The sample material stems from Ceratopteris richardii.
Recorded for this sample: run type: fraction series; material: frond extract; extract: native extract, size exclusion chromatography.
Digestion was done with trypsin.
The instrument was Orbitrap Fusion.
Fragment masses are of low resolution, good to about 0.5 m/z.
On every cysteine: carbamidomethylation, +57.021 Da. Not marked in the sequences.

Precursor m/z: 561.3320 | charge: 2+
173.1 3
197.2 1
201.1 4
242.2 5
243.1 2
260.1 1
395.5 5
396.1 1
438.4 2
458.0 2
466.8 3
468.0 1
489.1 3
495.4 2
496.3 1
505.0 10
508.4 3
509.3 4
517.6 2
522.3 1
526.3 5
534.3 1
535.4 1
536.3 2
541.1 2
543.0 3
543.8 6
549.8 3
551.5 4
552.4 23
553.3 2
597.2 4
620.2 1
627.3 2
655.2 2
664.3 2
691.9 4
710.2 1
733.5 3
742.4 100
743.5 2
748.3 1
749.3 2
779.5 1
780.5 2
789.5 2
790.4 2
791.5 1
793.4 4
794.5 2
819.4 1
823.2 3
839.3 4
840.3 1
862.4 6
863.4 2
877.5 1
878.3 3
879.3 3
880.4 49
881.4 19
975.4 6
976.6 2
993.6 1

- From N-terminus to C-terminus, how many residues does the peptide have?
  9 residues long.

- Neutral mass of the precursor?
  1120.649 Da, obtained as 2 × (m/z − 1.00728).

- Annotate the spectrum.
    505.0 y8 2+
  552.4 parent-H2O 2+
  793.4 y6
  794.5 y6 13C
  880.4 y7
  881.4 y7 13C
  975.4 b8
  976.6 b8 13C

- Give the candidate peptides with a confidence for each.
  LKSEQYILK [99%]